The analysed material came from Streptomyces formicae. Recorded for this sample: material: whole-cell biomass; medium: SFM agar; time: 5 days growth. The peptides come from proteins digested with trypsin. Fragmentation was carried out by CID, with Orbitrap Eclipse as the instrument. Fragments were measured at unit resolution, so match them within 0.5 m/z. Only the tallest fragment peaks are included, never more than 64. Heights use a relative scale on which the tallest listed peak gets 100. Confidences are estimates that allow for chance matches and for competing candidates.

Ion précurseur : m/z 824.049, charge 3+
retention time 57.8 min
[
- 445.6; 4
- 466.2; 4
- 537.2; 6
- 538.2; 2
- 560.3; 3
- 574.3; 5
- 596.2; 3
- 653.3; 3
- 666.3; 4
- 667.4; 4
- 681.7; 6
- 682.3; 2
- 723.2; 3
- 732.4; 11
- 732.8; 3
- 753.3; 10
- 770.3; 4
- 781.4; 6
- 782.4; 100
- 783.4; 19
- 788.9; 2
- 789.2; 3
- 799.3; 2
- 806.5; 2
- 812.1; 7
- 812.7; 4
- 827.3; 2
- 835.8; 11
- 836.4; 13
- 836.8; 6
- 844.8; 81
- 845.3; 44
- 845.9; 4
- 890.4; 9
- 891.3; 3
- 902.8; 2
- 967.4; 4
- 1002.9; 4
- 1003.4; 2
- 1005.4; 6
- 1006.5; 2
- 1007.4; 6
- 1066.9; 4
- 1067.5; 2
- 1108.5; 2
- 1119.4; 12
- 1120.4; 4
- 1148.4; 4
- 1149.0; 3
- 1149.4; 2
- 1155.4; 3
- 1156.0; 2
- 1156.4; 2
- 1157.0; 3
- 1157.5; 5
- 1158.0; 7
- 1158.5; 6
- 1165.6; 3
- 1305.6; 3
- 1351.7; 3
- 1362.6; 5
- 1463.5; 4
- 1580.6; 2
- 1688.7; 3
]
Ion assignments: y3 = 466.2 | y4 = 537.2 | y4 isotope = 538.2 | y9^2 = 560.3 | b9-H2O^2 = 574.3 | b3 = 596.2 | y10^2 = 653.3 | y5 = 666.3 | b4 = 667.4 | y11^2 = 681.7 | y12^2 = 732.4 | y6 = 753.3 | b5 = 782.4 | b5 isotope = 783.4 | y14-H2O^2 = 835.8 | y14^2 = 844.8 | y7 = 890.4 | y7 isotope = 891.3 | b15^2 = 967.4 | y8 = 1005.4 | y8 isotope = 1006.5 | b7 = 1007.4 | b17^2 = 1066.9 | b8 = 1108.5 | y9 = 1119.4 | y9 isotope = 1120.4 | b9 = 1165.6 | y10 = 1305.6 | b10 = 1351.7 | y11 = 1362.6 | y12 = 1463.5 | b12 = 1580.6 | y14 = 1688.7
Proposed peptide: (tmtpro)-SGFADPQTGWNDHSEAQYR
Confidence: firm, 99%
Could also be: none found
Modified residues: a TMTpro tag on the N-terminus | Explained intensity: 69% | Protein match: Putative secreted protein (KY5_1276c, A0A291Q495) | Protein positions: 100-118 | Observed mass: 2469.125 Da | Residues the ladder does not order: S1-F3, P6-Q7, Y18-R19